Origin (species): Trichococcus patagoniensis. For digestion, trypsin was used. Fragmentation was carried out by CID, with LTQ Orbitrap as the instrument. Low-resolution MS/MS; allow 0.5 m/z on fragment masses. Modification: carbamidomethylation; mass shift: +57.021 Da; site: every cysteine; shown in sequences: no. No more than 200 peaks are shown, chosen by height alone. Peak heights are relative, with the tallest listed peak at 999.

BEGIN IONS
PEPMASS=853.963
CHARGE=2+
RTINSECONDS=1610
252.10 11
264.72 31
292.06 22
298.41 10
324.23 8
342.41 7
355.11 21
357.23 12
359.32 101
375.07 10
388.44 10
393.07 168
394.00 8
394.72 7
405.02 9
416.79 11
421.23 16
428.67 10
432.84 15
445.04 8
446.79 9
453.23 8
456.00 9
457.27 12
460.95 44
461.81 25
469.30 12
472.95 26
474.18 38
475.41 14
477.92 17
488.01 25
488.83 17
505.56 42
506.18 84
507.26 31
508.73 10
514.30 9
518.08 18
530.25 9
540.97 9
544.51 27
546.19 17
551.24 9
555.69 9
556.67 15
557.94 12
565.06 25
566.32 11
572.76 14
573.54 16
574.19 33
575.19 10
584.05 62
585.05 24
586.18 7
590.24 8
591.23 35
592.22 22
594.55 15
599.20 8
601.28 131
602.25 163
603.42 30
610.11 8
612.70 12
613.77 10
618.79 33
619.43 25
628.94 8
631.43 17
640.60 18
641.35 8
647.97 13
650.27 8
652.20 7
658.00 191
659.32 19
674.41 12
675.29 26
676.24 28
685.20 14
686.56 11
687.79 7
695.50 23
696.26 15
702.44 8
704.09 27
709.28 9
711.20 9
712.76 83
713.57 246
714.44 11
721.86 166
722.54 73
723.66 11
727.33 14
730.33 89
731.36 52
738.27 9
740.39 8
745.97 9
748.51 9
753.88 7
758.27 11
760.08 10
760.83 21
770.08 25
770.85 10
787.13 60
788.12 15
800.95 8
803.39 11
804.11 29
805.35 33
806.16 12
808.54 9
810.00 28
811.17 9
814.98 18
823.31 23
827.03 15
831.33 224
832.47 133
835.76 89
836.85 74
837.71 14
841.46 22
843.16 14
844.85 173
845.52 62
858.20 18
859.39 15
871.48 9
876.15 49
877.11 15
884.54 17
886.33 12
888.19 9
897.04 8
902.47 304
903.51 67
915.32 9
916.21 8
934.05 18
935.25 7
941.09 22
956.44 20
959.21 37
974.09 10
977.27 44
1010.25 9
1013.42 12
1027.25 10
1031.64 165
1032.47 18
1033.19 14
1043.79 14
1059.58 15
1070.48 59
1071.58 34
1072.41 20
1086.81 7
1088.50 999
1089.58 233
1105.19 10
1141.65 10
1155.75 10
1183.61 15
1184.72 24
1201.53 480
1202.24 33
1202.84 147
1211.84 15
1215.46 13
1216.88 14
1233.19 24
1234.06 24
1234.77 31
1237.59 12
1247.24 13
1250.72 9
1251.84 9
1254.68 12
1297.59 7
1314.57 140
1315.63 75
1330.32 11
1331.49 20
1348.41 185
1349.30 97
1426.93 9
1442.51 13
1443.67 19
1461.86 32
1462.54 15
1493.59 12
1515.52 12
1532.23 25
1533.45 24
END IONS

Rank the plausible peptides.
TYQILGEATKQDLAR [confident, 99%]

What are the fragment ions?
359.32 (y3 +LAR) | 474.18 (y4 +D) | 730.33 (y6 +KQ) | 831.33 (y7 +T) | 902.47 (y8 +A) | 1031.64 (y9 +E) | 1088.50 (y10 +G) | 1201.53 (y11 +L) | 1314.57 (y12 +I) | 658.00 (y12++) | 721.86 (y13++ +Q) | 393.07 (b3 +TYQ) | 506.18 (b4 +I) | 676.24 (b6 +LG) | 805.35 (b7 +E) | 977.27 (b9 +AT) | 1070.48 (y10-H2O) | 712.76 (y13-H2O++) | 601.28 (b5-H2O) | 591.23 (a5) | 602.25 (y5 or b5-NH3) | 844.85 (p-H2O++) | 394.00 (b3 isotope) | 507.26 (b4 isotope) | 731.36 (y6 isotope) | 806.16 (b7 isotope) | 832.47 (y7 isotope) | 903.51 (y8 isotope) | 1032.47 (y9 isotope) | 1071.58 (y10-H2O isotope) | 1089.58 (y10 isotope) | 1315.63 (y12 isotope)

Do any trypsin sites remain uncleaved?
1, after K10.

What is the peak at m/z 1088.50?
The identity of the m/z 1088.50 peak is y10: the last 10 residues (GEATKQDLAR), charge 1+.

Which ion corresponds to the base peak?
m/z: 1088.50 | Ion: y10 | Description: the last 10 residues (GEATKQDLAR), charge 1+

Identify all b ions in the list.
b3, b4, b6, b7 and b9.